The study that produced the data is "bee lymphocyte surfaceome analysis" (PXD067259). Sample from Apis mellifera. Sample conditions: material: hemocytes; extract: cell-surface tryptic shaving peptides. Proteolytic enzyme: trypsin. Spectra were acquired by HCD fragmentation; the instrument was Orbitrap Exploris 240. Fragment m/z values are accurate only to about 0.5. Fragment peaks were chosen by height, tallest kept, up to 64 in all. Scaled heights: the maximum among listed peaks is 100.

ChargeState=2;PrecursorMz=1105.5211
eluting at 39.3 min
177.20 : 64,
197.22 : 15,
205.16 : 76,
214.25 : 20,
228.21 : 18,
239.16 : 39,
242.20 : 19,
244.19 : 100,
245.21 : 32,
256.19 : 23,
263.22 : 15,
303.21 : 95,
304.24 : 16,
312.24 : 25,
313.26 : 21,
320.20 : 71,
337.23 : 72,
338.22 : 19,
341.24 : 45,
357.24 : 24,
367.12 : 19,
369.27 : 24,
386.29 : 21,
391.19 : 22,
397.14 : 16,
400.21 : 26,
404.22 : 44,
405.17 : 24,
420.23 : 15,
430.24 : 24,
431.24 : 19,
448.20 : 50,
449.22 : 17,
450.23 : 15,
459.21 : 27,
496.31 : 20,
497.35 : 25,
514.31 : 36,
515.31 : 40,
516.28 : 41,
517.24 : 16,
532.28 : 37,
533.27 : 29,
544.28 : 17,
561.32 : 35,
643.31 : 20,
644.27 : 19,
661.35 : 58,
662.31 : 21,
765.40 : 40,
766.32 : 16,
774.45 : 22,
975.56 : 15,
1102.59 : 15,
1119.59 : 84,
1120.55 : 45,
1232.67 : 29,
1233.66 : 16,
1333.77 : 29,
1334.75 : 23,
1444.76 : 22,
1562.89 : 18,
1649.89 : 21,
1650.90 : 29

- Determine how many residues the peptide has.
  20 residues long.

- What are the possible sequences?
  GFDQISTQTIGSSNIEQTHF, 99%

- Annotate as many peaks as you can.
  a2 (177.20), b2 (205.16), y2 (303.21), b3 (320.20), y3-H2O (386.29), y3 (404.22), a4 (420.23), b4-H2O (430.24), b4 (448.20), b4 isotope (449.22), y4-H2O (514.31), y4-NH3 (515.31), y4 (532.28), b5-NH3 (544.28), b5 (561.32), y5-H2O (643.31), y5 (661.35), y5 isotope (662.31), y6 (774.45), y8 (975.56), y10-NH3 (1102.59), y10 (1119.59), y10 isotope (1120.55), y11 (1232.67), y11 isotope (1233.66), y12 (1333.77), y12 isotope (1334.75), y13-NH3 (1444.76), y14 (1562.89), y15 (1649.89), a16 (1650.90)

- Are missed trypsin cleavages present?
  It has none.